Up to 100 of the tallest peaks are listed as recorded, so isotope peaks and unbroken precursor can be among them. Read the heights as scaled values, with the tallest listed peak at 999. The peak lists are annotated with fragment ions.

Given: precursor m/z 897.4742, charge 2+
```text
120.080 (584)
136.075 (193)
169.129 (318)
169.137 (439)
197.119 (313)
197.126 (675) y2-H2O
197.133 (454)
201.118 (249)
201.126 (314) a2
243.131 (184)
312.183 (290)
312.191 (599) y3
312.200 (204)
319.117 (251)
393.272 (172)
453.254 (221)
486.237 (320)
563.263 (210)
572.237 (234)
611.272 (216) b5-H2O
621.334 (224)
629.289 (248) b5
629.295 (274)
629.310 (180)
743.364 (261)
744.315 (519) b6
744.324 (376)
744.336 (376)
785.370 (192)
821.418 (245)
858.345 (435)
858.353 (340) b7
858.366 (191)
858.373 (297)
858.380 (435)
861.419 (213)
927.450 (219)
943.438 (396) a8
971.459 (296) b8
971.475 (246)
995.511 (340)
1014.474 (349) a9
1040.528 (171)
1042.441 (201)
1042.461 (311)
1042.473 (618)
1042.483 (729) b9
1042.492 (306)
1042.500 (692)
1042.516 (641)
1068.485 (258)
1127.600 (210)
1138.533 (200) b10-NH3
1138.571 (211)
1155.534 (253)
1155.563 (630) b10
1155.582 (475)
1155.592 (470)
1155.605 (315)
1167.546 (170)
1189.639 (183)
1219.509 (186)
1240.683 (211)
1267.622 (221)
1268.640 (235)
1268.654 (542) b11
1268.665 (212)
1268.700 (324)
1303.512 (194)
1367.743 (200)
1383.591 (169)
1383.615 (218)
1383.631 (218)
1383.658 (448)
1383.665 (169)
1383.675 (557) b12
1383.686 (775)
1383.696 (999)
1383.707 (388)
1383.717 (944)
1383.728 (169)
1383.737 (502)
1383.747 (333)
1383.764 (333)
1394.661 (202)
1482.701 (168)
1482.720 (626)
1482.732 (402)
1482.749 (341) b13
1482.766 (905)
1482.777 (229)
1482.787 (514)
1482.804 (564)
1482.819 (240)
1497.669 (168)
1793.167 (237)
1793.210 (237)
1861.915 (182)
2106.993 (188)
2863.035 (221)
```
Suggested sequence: DIREDDNIAIIDVPVP, probability 99%
PTMs: none
Elemental formula: C78H128N20O28
Calculated monoisotopic mass: 1792.9207 Da
Mass error: +7.3 ppm
Explained intensity: 20%
Bond coverage: 9 of 15
Protein: Integral membrane protein 2A (ITM2A, O43736)
Protein positions: 116-131
Organism: Homo sapiens
Precursor neutral mass: 1792.934 Da

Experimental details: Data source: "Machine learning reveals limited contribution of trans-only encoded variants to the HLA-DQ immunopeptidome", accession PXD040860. Sample from Homo sapiens. Data were acquired on peptides that had not been treated with a protease. The spectra were recorded on TripleTOF 5600.